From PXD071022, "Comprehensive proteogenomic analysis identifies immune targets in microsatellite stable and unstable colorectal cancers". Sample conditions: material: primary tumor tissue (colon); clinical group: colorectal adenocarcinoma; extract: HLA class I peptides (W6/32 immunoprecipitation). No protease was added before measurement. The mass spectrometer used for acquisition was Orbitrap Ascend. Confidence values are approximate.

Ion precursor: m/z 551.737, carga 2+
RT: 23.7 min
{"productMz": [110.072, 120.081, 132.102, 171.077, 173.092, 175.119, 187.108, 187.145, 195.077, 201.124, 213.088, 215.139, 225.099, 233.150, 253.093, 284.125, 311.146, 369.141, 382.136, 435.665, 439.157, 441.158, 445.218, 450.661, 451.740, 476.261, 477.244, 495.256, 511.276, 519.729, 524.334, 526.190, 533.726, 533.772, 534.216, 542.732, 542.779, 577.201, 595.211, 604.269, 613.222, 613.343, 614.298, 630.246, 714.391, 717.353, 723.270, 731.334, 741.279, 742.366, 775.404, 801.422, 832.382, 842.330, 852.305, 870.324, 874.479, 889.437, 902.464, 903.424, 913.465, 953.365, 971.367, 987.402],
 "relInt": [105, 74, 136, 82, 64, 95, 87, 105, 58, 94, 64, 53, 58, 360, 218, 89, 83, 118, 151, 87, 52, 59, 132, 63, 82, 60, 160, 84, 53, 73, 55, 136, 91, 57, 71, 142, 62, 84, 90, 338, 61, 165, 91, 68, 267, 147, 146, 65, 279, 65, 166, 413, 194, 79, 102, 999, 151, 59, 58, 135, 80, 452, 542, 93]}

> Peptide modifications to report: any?
No.

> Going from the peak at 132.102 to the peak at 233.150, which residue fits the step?
A difference of 101.048 is observed; it matches threonine (T), residue mass 101.048.

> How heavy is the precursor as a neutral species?
1101.459 Da, the result of (m/z minus 1.00728) times 2.

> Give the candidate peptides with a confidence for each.
1. DHEGSSQETI [near certain, 99%]

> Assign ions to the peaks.
  132.10 y1 +I
  233.15 y2 +T
  253.09 b2 +DH
  382.14 b3 +E
  439.16 b4 +G
  526.19 b5 +S
  613.22 b6 +S
  741.28 b7 +Q
  870.32 b8 +E
  435.67 b8^2+
  971.37 b9 +T
  215.14 y2-18
  595.21 b6-18
  723.27 b7-18
  852.31 b8-18
  953.37 b9-18
  225.10 a2
  842.33 a8
  542.73 precursor-18^2+
  110.07 immonium H
Looks chimeric with: EAADLGNEER (2+, m/z 552.25): y1 175.12, y5 604.27, y6 717.35, y7 832.38, y8 903.42